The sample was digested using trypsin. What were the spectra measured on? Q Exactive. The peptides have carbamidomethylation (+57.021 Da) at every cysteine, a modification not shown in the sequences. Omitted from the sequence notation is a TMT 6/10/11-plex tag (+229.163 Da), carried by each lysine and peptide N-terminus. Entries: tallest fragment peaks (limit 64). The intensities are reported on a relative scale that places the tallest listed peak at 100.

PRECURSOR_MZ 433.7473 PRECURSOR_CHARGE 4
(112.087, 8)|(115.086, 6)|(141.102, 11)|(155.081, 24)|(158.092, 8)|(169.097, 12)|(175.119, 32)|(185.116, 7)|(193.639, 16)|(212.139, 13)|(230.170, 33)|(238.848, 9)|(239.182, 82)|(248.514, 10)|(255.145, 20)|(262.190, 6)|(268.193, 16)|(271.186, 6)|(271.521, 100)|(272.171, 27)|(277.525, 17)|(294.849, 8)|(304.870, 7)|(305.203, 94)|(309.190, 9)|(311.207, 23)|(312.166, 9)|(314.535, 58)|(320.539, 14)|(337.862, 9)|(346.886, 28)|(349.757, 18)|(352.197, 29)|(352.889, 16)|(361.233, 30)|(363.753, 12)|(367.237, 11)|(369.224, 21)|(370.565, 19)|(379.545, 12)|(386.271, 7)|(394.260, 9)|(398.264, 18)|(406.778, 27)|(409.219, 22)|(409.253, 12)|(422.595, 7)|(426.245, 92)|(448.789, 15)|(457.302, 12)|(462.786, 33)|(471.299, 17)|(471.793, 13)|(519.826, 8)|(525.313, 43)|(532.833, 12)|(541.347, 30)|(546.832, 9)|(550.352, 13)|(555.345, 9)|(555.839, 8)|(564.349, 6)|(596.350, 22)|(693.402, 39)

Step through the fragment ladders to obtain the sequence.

The neutral mass calculated from the precursor m/z 433.7473 and charge 4+ is 1730.960 Da.

Series: y; read from: C-terminus; start: water plus a proton (19.018):
y1 175.119: +156.101 = R
y2 272.171: +97.052 = P
y3 369.224: +97.053 = P
y4 426.245: +57.021 = G
y5 525.313: +99.068 = V
y6 596.350: +71.037 = A
y7 693.402: +97.052 = P
Step from the last y ion to MH+: 1038.57 = residues left unassigned

Putting the steps together: <1038.57>PAVGPPR. This is not a full sequence.

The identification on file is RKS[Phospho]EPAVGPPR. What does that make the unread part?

The gap of 1038.57 is [TMT6plex]-RK[TMT6plex]S[Phospho]E, calculated 1038.563.
The peptide's calculated mass is 1730.960 Da.

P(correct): 99%
What each peak is:
175.119: y1
272.171: y2
369.224: y3
185.116: y3++
426.245: y4
525.313: y5
596.350: y6
693.402: y7
386.271: b1
193.639: b1++
248.514: b2+++
379.545: b5+++
158.092: y1-NH3
255.145: y2-NH3
352.197: y3-NH3
409.219: y4-NH3
363.753: b2-NH3++
406.778: b3-H3PO4++
471.299: b4-H3PO4++
519.826: b5-H3PO4++
555.345: b6-H3PO4++
409.253: p-H3PO4++++
112.087: immonium R-NH3
230.170: cleaved tag